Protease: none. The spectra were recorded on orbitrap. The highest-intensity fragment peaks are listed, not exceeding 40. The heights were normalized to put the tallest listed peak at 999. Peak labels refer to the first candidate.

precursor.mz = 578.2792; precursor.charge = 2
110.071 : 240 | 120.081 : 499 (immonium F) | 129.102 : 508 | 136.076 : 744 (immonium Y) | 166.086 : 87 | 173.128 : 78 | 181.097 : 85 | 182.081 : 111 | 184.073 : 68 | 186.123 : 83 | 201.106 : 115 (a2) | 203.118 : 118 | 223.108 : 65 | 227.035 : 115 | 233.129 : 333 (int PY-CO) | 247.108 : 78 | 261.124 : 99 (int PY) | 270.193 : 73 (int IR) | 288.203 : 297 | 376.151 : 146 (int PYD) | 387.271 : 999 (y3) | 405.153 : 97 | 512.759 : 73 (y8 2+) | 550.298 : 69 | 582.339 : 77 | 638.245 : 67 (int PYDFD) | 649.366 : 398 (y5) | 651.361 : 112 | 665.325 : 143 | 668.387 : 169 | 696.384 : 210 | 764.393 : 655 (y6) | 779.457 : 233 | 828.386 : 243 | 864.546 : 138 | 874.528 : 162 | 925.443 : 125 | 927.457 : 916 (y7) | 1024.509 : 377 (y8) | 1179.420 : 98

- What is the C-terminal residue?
  Valine (V).

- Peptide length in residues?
  9 residues long.

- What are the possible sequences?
  1. MPYDFDIRV: 99%

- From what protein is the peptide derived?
  Extracellular sulfatase Sulf-1 (SULF1, Q8IWU6), residues 332 to 340.